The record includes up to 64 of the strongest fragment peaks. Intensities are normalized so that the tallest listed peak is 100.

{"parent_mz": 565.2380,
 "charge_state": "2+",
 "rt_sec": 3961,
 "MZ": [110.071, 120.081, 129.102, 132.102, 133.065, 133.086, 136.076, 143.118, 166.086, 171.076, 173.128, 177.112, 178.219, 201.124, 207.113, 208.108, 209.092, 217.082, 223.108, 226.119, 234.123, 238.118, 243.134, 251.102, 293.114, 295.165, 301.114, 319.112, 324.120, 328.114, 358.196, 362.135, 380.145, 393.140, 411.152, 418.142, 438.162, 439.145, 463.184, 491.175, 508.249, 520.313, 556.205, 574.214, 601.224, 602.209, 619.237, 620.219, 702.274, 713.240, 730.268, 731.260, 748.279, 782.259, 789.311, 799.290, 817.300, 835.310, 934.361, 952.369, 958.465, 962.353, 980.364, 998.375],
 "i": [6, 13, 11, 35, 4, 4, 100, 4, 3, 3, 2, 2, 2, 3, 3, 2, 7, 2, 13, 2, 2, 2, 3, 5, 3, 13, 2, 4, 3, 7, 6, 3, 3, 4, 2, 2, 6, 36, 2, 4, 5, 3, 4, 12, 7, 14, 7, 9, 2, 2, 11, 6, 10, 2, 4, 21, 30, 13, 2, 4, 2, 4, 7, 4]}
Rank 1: QPDDYESYL [very strong, 99%]
Monoisotopic mass: 1128.4611 Da
Species: Homo sapiens
Stretches of unproven order: Q1-P2, D3-Y5
Fragment assignments:
  132.102 y1
  136.076 Y immonium
  208.108 b2-H2O
  209.092 b2-NH3
  217.082 int. ES
  223.108 int. SY-CO
  226.119 b2
  251.102 int. SY
  293.114 int. YE
  295.165 y2
  324.120 b3-NH3
  328.114 int. PDD
  362.135 int. YES-H2O
  380.145 int. YES
  438.162 b4-H2O
  439.145 b4-NH3
  491.175 int. PDDY
  601.224 b5-H2O
  602.209 b5-NH3
  619.237 b5
  620.219 int. PDDYE
  730.268 b6-H2O
  748.279 b6
  817.300 b7-H2O
  835.310 b7
  980.364 b8-H2O
  998.375 b8

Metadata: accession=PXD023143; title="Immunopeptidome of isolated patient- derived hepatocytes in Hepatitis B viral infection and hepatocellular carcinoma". Material from Homo sapiens was analysed. Sample conditions: extract: HLA-I bound peptides (immunoprecipitation). Protease digestion: not performed. Fragment spectra were generated by HCD and measured on Orbitrap Fusion Lumos.